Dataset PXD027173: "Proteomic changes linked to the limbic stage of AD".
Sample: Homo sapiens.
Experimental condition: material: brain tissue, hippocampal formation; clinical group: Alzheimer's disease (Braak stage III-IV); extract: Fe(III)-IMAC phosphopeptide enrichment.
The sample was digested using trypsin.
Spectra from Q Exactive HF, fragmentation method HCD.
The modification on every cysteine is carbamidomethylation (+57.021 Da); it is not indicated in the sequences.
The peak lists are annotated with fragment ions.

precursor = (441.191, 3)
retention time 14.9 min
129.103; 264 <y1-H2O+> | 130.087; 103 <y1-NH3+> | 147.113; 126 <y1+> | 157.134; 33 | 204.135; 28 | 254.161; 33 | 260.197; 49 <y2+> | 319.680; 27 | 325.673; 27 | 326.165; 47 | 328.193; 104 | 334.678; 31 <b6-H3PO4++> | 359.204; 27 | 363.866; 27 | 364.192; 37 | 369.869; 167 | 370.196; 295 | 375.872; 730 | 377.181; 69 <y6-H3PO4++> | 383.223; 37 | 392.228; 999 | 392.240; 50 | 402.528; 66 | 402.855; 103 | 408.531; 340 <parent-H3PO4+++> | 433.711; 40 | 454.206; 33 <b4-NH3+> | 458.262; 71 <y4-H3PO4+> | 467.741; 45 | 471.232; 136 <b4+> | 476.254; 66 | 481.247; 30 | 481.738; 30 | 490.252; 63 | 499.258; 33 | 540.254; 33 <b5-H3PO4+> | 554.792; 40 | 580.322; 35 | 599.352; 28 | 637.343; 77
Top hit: QRADS(ph)KES(ph)LK
P(correct): 0.99
Also possible: n/a
Mods: phosphorylation on S5 and phosphorylation on S8
Molecular formula: C47H86N16O24P2
Matched intensity: 27%
Bonds covered: 3 of 9
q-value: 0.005
Source protein: Microtubule-associated protein 1A (MAP1A, P78559)
Taxon: Homo sapiens
Neutral mass: 1320.551 Da
Stretches of unproven order: Q1-D4, S5-S8